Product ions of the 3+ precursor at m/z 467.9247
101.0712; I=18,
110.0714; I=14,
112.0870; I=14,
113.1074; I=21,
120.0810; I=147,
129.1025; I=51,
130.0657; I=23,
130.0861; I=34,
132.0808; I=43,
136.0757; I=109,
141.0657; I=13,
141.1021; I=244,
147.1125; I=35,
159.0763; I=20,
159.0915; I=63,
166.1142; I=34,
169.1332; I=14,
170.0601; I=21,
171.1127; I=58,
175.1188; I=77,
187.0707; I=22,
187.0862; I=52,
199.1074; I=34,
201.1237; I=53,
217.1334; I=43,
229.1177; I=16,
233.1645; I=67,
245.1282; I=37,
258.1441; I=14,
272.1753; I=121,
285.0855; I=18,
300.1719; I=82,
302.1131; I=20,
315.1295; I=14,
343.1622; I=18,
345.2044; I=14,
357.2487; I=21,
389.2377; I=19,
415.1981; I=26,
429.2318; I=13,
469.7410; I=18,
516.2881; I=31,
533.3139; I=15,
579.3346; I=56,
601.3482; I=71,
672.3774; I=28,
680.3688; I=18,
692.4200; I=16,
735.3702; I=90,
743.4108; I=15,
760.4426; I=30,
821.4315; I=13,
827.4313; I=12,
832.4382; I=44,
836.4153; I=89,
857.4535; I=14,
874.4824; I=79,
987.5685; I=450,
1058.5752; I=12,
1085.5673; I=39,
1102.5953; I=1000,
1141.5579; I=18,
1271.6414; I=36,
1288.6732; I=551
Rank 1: LWDLNAGVTTRR (99%)
Elemental formula: C61H100N20O18 | Calculated mass: 1400.7524 Da | Bonds covered: 9 of 11 | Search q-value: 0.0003 | Neutral mass: 1400.752 Da | Residues whose order the peaks leave open: G7-V8
Matched peaks: [(112.0870, "imm. R-NH3"), (159.0915, "imm. W"), (166.1142, "y2++"), (175.1188, "y1"), (201.1237, "int VT"), (229.1177, "int DL"), (258.1441, "int GVT"), (272.1753, "a2"), (300.1719, "b2"), (302.1131, "int WD"), (343.1622, "int DLN"), (345.2044, "y6++"), (415.1981, "b3"), (429.2318, "y8-NH3++"), (516.2881, "y4-NH3"), (533.3139, "y4"), (672.3774, "y6-NH3"), (743.4108, "y7-NH3"), (760.4426, "y7"), (857.4535, "y8-NH3"), (874.4824, "y8"), (987.5685, "y9"), (1085.5673, "y10-NH3"), (1102.5953, "y10"), (1271.6414, "y11-NH3"), (1288.6732, "y11")]

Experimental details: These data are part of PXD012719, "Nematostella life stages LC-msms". Source species: Nematostella vectensis. The proteins were cleaved with trypsin. Which instrument? Q Exactive. Fragment peaks have been charge-reduced to 1+ wherever their charge could be determined.